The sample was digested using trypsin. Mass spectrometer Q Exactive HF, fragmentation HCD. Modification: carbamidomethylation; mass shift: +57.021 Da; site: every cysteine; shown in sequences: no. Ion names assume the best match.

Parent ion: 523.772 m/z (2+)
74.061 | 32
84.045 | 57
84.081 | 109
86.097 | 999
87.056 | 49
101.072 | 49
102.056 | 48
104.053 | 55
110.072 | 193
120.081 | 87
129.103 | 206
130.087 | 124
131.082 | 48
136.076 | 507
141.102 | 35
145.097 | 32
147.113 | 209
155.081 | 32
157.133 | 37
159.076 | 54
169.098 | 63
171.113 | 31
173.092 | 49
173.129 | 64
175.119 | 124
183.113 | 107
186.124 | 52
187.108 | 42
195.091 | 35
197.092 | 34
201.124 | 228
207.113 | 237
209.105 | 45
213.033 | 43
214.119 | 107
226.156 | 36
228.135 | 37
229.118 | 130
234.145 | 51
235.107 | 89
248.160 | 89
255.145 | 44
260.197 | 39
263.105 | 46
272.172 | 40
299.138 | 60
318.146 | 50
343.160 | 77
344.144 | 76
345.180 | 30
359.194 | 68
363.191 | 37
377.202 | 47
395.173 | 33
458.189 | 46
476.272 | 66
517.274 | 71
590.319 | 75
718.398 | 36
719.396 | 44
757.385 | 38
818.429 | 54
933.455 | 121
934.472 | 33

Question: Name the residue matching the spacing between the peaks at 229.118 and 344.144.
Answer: The distance between the peaks is 115.026, which fits the residue mass of aspartate (D), 115.027.

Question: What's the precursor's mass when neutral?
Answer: 1045.529 Da = 2 × (m/z − 1.00728).

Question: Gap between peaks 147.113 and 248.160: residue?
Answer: The step is 101.047; threonine (T) has residue mass 101.048 and matches it.

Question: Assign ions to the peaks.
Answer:
| m/z | ion |
|---|---|
| 147.113 | y_1 |
| 248.160 | y_2 |
| 377.202 | y_3 |
| 476.272 | y_4 |
| 590.319 | y_5 |
| 818.429 | y_7 |
| 933.455 | y_8 |
| 229.118 | b_2 |
| 344.144 | b_3 |
| 129.103 | y_1-H2O |
| 130.087 | y_1-NH3 |
| 359.194 | y_3-H2O |
| 201.124 | a_2 |
| 343.160 | int. DIN |
| 458.189 | int. DDIN |
| 74.061 | T immonium |
| 84.045 | E-H2O immonium |
| 84.081 | K-NH3 immonium |
| 86.097 | L/I immonium |
| 87.056 | N immonium |
| 102.056 | E immonium |

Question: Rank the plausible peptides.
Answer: IDDINVETK [0.99]

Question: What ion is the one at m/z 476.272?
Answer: The m/z 476.272 peak is y_4, meaning the last 4 residues (VETK), charge 1+.

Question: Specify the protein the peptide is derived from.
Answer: Copper transport protein ATOX1 (cuc-1, G5EE41, Caenorhabditis elegans), residues 33 to 41.